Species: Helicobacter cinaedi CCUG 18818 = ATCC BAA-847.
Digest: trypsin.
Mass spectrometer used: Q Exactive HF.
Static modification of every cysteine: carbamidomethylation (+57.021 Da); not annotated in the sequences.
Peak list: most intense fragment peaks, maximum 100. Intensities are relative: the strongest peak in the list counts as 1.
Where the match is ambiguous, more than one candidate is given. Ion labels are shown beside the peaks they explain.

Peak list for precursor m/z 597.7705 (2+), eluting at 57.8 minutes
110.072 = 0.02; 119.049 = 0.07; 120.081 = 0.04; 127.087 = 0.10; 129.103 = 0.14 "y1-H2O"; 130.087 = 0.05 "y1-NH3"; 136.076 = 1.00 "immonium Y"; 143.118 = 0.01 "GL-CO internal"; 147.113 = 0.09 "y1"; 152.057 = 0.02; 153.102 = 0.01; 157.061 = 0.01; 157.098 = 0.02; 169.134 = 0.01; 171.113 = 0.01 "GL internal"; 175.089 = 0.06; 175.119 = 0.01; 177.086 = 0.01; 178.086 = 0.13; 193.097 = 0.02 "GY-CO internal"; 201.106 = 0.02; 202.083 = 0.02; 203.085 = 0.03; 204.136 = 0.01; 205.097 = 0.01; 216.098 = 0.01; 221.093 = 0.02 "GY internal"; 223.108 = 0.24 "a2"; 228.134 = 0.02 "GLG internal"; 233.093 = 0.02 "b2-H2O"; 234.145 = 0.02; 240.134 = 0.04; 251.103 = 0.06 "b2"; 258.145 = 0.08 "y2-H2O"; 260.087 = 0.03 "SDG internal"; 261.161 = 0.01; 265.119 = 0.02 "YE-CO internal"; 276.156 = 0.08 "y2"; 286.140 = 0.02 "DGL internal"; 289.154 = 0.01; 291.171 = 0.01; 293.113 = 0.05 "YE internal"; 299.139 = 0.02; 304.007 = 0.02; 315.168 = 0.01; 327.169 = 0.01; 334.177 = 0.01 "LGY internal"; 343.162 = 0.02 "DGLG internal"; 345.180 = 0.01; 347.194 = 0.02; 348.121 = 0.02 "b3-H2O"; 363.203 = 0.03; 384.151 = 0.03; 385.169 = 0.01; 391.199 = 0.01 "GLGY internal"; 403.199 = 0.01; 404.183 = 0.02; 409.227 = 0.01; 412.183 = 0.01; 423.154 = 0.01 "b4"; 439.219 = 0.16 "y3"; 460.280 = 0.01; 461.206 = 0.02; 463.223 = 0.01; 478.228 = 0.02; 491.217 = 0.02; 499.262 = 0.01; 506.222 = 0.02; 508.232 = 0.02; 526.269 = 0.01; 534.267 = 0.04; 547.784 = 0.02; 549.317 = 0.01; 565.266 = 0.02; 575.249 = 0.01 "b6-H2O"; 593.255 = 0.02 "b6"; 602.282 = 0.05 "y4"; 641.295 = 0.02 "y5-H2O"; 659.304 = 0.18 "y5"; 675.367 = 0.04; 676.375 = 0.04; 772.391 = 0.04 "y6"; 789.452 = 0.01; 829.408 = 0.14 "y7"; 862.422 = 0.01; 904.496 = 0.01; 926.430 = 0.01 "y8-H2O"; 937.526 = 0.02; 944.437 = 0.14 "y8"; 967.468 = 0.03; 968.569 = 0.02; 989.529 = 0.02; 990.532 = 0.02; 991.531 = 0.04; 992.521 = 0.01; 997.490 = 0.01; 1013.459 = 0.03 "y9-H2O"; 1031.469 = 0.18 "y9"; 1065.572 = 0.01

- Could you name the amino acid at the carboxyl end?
  That is lysine (K).

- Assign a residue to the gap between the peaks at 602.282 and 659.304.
  They sit 57.022 apart, and that matches glycine (G) (residue mass 57.021).

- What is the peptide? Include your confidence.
    YSDGLGYYEK	0.99
Likely also present: AMSNISQLAEK [z=2] - 203.085: b2, 347.194: y3, 460.280: y4, 675.367: y6, 989.529: y9